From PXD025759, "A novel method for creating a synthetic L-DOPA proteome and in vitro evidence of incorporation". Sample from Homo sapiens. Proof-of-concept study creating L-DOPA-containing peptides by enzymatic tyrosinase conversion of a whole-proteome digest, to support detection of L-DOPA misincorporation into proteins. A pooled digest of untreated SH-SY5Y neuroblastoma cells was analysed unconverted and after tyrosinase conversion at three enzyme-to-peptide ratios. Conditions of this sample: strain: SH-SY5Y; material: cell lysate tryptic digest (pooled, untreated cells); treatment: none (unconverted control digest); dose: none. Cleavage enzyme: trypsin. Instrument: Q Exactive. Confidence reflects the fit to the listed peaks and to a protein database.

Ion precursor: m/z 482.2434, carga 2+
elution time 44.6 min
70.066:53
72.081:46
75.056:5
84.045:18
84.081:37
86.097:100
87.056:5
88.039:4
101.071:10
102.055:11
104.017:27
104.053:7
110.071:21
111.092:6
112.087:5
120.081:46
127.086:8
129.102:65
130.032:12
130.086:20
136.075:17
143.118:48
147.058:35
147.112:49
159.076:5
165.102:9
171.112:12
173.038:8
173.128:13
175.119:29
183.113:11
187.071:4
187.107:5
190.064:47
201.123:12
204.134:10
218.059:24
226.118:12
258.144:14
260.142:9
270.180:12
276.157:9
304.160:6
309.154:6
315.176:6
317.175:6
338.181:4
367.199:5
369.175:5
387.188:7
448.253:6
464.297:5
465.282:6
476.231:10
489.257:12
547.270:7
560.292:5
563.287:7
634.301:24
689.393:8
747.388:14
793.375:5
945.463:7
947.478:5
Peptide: GITEEC[+71.0371]LK [0.85]
Mods: propionamide on C6 | Bond coverage: 3 of 7 | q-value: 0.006 | Protein match: Apoptotic chromatin condensation inducer in the nucleus (ACIN1, Q9UKV3) | Taxon: Homo sapiens | Measured neutral mass: 962.472 Da | Order not shown by the fragments: G1-I2, T3-E4, E5-L7
Ions assigned:
70.066:53 unknown
72.081:46 unknown
75.056:5 unknown
84.045:18 Imm-E-H2O
84.081:37 Imm-K-NH3
86.097:100 Imm-L/I
87.056:5 unknown
88.039:4 unknown
101.071:10 unknown
102.055:11 Imm-E
104.017:27 unknown
104.053:7 unknown
110.071:21 unknown
111.092:6 unknown
112.087:5 unknown
120.081:46 unknown
127.086:8 unknown
129.102:65 y1-H2O
130.032:12 unknown
130.086:20 y1-NH3
136.075:17 unknown
143.118:48 a2
147.058:35 unknown
147.112:49 y1
159.076:5 unknown
165.102:9 unknown
171.112:12 b2
173.038:8 unknown
173.128:13 unknown
175.119:29 unknown
183.113:11 unknown
187.071:4 unknown
187.107:5 unknown
190.064:47 unknown
201.123:12 unknown
204.134:10 unknown
218.059:24 unknown
226.118:12 unknown
258.144:14 unknown
260.142:9 unknown
270.180:12 unknown
276.157:9 unknown
304.160:6 unknown
309.154:6 unknown
315.176:6 unknown
317.175:6 unknown
338.181:4 unknown
367.199:5 unknown
369.175:5 unknown
387.188:7 unknown
448.253:6 unknown
464.297:5 unknown
465.282:6 unknown
476.231:10 unknown
489.257:12 unknown
547.270:7 unknown
560.292:5 unknown
563.287:7 y4
634.301:24 unknown
689.393:8 unknown
747.388:14 unknown
793.375:5 y6
945.463:7 unknown
947.478:5 unknown